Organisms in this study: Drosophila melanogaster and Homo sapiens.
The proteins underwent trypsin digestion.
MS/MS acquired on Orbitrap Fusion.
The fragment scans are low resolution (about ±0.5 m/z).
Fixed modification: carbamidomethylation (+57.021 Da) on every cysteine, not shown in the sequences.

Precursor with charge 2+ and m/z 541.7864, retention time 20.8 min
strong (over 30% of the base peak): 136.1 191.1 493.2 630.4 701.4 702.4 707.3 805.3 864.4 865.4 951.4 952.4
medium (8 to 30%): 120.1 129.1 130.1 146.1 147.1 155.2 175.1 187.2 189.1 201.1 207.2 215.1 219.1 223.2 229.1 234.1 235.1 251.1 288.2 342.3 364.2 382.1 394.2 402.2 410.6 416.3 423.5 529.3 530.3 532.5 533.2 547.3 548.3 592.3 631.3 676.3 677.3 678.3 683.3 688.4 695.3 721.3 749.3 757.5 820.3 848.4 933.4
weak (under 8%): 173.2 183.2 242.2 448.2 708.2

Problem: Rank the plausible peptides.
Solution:
1) MSYATLQLR | 0.99

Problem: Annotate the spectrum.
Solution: 136.1 = Y immonium | 175.1 = y_1 | 191.1 = a_2 | 201.1 = b_2-H2O | 219.1 = b_2 | 288.2 = y_2 | 364.2 = b_3-H2O | 382.1 = b_3 | 416.3 = y_3 | 529.3 = y_4 | 630.4 = y_5 | 631.3 = y_5 M+1 | 701.4 = y_6 | 702.4 = y_6 M+1 | 864.4 = y_7 | 865.4 = y_7 M+1 | 951.4 = y_8 | 952.4 = y_8 M+1

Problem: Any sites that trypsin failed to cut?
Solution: It has none.